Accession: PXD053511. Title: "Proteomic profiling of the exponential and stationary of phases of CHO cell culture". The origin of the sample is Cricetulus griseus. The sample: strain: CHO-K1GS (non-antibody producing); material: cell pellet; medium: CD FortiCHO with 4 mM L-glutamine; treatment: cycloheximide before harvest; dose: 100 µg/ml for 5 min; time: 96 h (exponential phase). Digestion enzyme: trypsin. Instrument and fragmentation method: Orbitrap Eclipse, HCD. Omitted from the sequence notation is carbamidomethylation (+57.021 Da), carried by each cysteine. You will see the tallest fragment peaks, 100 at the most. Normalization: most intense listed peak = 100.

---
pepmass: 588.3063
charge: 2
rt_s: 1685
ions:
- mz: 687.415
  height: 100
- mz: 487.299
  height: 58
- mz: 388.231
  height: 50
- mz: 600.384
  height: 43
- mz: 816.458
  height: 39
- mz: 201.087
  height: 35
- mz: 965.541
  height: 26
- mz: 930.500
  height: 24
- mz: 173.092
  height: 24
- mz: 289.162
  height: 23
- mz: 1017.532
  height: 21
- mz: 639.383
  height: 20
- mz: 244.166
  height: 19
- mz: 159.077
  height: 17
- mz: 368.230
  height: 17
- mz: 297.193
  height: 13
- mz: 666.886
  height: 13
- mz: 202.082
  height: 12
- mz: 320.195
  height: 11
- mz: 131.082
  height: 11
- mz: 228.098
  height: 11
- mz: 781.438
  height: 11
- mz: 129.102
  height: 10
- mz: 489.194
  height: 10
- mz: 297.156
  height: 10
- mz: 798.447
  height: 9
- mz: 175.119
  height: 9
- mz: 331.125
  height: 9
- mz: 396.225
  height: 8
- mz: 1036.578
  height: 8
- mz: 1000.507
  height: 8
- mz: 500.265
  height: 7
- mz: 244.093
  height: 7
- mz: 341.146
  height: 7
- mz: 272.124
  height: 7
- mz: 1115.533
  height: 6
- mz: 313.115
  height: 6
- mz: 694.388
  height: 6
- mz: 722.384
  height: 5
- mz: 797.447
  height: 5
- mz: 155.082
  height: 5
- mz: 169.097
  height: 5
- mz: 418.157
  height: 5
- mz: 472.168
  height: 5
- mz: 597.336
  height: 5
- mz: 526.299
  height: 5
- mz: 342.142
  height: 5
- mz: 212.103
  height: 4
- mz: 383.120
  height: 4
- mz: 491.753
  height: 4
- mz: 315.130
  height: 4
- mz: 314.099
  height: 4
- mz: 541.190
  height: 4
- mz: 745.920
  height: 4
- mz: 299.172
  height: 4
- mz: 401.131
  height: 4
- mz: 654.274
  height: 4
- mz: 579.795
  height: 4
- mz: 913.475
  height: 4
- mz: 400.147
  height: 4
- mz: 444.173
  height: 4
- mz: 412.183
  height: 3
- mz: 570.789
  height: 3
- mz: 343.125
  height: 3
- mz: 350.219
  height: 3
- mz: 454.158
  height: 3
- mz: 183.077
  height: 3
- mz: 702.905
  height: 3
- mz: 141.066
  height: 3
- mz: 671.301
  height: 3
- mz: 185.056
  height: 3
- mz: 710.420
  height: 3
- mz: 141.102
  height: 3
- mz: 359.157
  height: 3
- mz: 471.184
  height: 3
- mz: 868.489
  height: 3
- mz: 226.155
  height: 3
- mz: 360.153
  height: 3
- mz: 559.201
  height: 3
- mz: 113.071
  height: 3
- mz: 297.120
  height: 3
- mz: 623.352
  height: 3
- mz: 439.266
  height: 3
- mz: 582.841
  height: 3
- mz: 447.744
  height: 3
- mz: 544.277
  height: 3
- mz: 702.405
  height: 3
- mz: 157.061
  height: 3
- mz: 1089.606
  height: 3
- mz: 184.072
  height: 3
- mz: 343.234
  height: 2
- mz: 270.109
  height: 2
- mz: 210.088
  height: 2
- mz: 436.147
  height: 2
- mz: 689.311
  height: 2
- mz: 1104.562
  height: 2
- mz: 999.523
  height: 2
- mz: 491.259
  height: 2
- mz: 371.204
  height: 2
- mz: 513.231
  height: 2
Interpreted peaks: {"y1 +R": 175.119, "y2 +N": 289.162, "y3 +V": 388.231, "y4 +V": 487.299, "y5 +L": 600.384, "y6 +S": 687.415, "y7 +E": 816.458, "y8 +N": 930.500, "y9 +S": 1017.532, "y10 +S": 1104.562, "b2 +AS": 159.077, "b4 +SN": 360.153, "b5 +E": 489.194, "b7 +SL": 689.311, "y3-NH3": 371.204, "y7-H2O": 798.447, "y8-NH3": 913.475, "y9-H2O": 999.523, "y9-NH3": 1000.507, "y9-H2O++": 500.265, "y10-NH3++": 544.277, "b2-H2O": 141.066, "b3-H2O": 228.098, "b4-H2O": 342.142, "b4-NH3": 343.125, "b5-H2O": 471.184, "b5-NH3": 472.168, "b6-NH3": 559.201, "b7-H2O": 671.301, "a2": 131.082, "precursor-NH3++": 579.795, "int SN-H2O": 184.072, "int SN": 202.082, "int NE": 244.093, "int SNE-H2O": 313.115, "int SNE": 331.125, "int SSNE": 418.157}
Possible sequences:
- ASSNESLVVNR (confident)
Modified residues: none
Elemental formula: C47H82N16O19
Calculated mass: 1174.5942 Da
Mass error: +3.3 ppm
Bonds covered: 10 of 10
Observed mass: 1174.598 Da
Another precursor seems to contribute: AEASAPAKAPASAPAQVPK (3+, m/z 587.99): b2 201.087, y2 244.166, b3 272.124, y3 343.234, b4 359.157, y6 639.383, y7 710.420, y8 797.447, y9 868.489, y10 965.541, y11 1036.578